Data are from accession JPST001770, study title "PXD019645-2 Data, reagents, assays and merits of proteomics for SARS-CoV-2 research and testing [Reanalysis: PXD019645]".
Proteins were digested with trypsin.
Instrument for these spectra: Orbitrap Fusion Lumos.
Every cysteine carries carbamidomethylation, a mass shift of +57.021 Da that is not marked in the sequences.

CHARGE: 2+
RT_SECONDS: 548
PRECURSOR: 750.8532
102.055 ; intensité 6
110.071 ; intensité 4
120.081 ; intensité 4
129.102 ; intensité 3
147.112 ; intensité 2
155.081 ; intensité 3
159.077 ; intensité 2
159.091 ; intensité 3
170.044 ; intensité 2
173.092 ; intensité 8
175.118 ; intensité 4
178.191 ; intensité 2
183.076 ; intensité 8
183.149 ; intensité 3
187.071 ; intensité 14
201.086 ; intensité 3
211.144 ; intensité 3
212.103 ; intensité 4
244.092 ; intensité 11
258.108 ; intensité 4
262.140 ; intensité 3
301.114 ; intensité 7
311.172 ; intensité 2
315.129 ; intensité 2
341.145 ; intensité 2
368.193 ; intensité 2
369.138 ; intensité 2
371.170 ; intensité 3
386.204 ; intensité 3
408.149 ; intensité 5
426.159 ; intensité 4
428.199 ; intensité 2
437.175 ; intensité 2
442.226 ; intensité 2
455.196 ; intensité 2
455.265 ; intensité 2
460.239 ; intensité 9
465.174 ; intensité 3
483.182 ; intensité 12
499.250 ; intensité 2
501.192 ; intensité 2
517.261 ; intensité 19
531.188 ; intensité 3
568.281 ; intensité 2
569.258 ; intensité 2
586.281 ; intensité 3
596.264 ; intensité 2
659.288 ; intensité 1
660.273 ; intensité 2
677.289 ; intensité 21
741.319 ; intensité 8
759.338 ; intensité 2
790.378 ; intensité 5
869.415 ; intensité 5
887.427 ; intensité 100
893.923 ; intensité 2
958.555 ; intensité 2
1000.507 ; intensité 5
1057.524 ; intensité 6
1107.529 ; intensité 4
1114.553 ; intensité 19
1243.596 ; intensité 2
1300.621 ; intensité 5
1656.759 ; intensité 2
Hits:
* EAGEGGLPLCGPTDK, 0.99
Modified residues: only the fixed ones; Elemental formula: C62H101N17O24S; Calculated monoisotopic mass: 1499.6926 Da; Explained intensity: 79%; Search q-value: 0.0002
Fragment ions:
887.427  y8
677.289  y6
1114.553  y11
517.261  y5
187.071  int GE
483.182  b6-H2O
244.092  int GEG
460.239  y4
173.092  a2
183.076  b2-H2O
301.114  int GEGG
102.055  a1
1057.524  y10
1000.507  y9
790.378  y7
1300.621  y13
869.415  y8-H2O
258.108  b3
426.159  b5-H2O
262.140  y2
201.086  b2
129.102  y1-H2O
183.149  int LP-CO
155.081  int GP
211.144  int LP
147.112  y1
501.192  b6
499.250  y5-H2O
596.264  b7-H2O
1243.596  y12
369.138  b4-H2O
159.077  int GE-CO
442.226  y4-H2O
315.129  int AGEG
659.288  y6-H2O